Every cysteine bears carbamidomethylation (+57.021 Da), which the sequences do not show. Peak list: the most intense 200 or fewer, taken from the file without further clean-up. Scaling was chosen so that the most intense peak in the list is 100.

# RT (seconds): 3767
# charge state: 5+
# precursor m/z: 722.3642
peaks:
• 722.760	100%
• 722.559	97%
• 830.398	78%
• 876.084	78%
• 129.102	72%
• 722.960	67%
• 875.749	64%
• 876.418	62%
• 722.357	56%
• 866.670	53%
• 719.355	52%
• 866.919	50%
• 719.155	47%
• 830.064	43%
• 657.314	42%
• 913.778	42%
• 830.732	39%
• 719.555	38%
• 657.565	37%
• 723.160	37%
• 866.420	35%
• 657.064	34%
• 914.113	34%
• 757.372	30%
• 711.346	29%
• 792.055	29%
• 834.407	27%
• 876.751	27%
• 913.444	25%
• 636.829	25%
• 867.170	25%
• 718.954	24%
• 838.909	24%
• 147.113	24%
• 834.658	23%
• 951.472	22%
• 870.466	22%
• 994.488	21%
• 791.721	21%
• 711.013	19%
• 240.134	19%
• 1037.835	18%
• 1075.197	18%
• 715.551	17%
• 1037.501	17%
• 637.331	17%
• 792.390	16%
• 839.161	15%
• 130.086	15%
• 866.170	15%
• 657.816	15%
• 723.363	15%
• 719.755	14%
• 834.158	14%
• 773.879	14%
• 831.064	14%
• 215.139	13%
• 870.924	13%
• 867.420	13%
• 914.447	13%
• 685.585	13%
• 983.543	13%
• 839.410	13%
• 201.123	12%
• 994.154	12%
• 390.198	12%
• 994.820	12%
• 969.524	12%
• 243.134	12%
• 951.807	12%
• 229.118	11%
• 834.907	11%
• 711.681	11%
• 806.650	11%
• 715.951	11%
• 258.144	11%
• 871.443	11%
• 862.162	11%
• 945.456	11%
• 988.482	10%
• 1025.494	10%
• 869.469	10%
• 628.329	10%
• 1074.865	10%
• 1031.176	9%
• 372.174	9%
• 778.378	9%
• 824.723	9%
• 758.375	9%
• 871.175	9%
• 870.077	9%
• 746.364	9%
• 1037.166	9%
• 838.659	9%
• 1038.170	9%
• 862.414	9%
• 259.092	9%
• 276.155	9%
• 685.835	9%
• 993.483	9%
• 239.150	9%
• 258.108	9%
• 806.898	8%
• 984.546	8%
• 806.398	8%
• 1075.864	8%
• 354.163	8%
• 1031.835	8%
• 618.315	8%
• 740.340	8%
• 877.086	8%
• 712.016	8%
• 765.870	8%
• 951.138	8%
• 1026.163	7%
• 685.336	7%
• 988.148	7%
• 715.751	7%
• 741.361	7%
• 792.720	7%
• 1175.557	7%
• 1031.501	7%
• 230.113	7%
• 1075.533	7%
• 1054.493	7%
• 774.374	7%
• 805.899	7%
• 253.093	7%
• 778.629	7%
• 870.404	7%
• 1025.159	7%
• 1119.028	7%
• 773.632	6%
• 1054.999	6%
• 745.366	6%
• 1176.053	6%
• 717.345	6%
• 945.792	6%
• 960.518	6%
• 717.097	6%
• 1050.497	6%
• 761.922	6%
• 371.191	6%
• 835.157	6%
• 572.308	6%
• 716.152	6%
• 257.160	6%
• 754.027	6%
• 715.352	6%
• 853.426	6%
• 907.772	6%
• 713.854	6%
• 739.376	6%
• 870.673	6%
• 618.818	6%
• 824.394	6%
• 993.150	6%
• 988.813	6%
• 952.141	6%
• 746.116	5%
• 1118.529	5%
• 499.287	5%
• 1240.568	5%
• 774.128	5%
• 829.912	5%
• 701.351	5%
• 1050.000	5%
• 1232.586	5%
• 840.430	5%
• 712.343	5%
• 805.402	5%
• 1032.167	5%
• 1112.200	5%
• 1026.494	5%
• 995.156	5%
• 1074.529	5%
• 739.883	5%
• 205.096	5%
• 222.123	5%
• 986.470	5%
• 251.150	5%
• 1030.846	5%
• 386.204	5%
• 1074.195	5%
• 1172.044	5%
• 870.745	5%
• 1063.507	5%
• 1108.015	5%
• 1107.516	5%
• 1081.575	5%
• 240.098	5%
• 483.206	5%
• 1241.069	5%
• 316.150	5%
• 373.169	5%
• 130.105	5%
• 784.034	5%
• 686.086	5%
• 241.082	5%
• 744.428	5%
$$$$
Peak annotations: {"147.113": "y1", "276.155": "y2", "390.198": "y3", "744.428": "y6", "572.308": "y9++", "636.829": "y10++", "701.351": "y11++", "765.870": "y12++", "830.398": "y13++", "711.013": "y17+++", "754.027": "y18+++", "791.721": "y19+++", "830.064": "y20+++", "875.749": "y21+++", "913.444": "y22+++", "951.138": "y23+++", "994.154": "y24+++", "1037.166": "y25+++", "257.160": "b2", "386.204": "b3", "499.287": "b4", "628.329": "b5", "757.372": "b6", "983.543": "b8", "618.315": "b10++", "739.376": "b12++", "993.150": "b24+++", "1030.846": "b25+++", "129.102": "y1-H2O", "130.086": "y1-NH3", "258.144": "y2-H2O", "373.169": "y3-NH3", "239.150": "b2-H2O", "240.134": "b2-NH3", "740.340": "b6-NH3", "853.426": "b7-NH3", "718.954": "p-NH3^5", "722.357": "p^5", "354.163": "internal ELE-H2O", "371.191": "internal QEL", "372.174": "internal ELE", "130.105": "y1-H2O M+1", "618.818": "b10++ M+1", "637.331": "y10++ M+1", "711.346": "y17+++ M+1", "711.681": "y17+++ M+2", "712.016": "y17+++ M+3", "719.155": "p-NH3^5 M+1", "719.355": "p-NH3^5 M+2", "719.555": "p-NH3^5 M+3", "722.559": "p^5 M+1", "722.760": "p^5 M+2", "722.960": "p^5 M+3", "739.883": "b12++ M+1", "758.375": "b6 M+1", "792.055": "y19+++ M+1", "792.390": "y19+++ M+2", "792.720": "y19+++ M+3", "876.084": "y21+++ M+1", "876.418": "y21+++ M+2", "876.751": "y21+++ M+3", "913.778": "y22+++ M+1", "914.113": "y22+++ M+2", "914.447": "y22+++ M+3", "951.472": "y23+++ M+1", "951.807": "y23+++ M+2", "952.141": "y23+++ M+3", "984.546": "b8 M+1", "993.483": "b24+++ M+1", "994.488": "y24+++ M+1", "994.820": "y24+++ M+2", "995.156": "y24+++ M+3", "1031.176": "b25+++ M+1", "1037.501": "y25+++ M+1", "1037.835": "y25+++ M+2", "1038.170": "y25+++ M+3"}
First choice: KQELEEILHDLESRVEEEEERN(deam)QILQNEK
Probability: 0.40
Next best: KQELEEILHDLESRVEEEEERNQILQ(deam)NEK, probability 0.30; KQELEEILHDLESRVEEEEERNQ(deam)ILQNEK, probability 0.20; KQELEEILHDLESRVEEEEERNQILQN(deam)EK, probability 0.05
Organism: Homo sapiens | Neutral mass: 3606.785 Da

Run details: Species of origin: Homo sapiens. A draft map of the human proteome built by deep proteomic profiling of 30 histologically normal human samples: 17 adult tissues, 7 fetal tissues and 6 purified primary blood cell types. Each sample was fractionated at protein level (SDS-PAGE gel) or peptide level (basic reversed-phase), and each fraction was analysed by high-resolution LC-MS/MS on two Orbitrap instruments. Recorded for this sample: clinical group: histologically normal; time: fetal; material: heart; extract: basic reversed-phase peptide fractionation; method: basic reversed-phase fractionation, LTQ Orbitrap Elite; fraction: 14. Cleaved with trypsin. Fragmentation mode: HCD.